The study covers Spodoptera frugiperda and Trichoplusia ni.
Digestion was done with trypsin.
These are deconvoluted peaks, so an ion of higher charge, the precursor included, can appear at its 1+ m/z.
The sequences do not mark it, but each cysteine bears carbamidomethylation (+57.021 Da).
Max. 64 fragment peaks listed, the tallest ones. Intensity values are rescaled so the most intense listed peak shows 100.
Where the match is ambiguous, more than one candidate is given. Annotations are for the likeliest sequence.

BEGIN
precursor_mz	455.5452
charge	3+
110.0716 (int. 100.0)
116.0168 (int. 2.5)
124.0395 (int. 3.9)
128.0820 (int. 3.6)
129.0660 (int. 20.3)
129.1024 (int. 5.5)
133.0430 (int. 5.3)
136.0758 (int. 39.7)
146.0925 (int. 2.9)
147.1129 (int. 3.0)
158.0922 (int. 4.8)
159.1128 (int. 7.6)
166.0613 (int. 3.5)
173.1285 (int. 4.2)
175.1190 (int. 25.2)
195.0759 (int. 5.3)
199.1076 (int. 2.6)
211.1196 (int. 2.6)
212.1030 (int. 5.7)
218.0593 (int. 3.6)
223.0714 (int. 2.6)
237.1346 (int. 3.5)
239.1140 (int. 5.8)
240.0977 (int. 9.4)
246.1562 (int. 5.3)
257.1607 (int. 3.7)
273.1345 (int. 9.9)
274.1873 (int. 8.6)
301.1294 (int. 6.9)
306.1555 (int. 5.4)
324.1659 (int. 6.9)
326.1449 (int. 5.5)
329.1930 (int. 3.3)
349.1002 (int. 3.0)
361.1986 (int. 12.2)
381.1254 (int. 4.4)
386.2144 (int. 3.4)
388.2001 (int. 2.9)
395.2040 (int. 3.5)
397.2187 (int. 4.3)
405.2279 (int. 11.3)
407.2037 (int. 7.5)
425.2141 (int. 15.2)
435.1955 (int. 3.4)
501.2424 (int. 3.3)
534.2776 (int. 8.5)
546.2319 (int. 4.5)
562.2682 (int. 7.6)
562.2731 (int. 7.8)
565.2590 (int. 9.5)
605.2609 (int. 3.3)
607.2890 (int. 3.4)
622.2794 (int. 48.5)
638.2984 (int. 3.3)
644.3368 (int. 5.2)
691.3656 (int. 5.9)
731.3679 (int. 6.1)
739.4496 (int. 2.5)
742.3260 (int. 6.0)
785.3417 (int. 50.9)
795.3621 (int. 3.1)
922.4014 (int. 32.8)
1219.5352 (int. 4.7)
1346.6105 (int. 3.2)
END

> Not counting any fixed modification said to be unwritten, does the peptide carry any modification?
No, nothing to report.

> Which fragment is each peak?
{"y1": 175.1190, "y2": 274.1873, "y3": 405.2279, "y4": 565.2590, "y5": 622.2794, "y6": 785.3417, "y7": 922.4014, "y1-NH3": 158.0922, "y2-NH3": 257.1607, "y3-NH3": 388.2001, "y10-NH3": 1219.5352, "b2-H2O": 239.1140, "b2-NH3": 240.0977, "b3-H2O": 326.1449, "b4-H2O": 425.2141, "b5-H2O": 562.2731, "internal GC": 218.0593, "internal VH": 237.1346, "internal HY-CO": 273.1345, "internal HY": 301.1294, "internal SVH-H2O": 306.1555, "internal SVH": 324.1659, "internal GCM": 349.1002, "internal YGC": 381.1254, "H immonium": 110.0716, "C(cam) immonium": 133.0430, "Y immonium": 136.0758}

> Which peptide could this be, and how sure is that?
QQSVHYGCMVR
Match confidence: 99%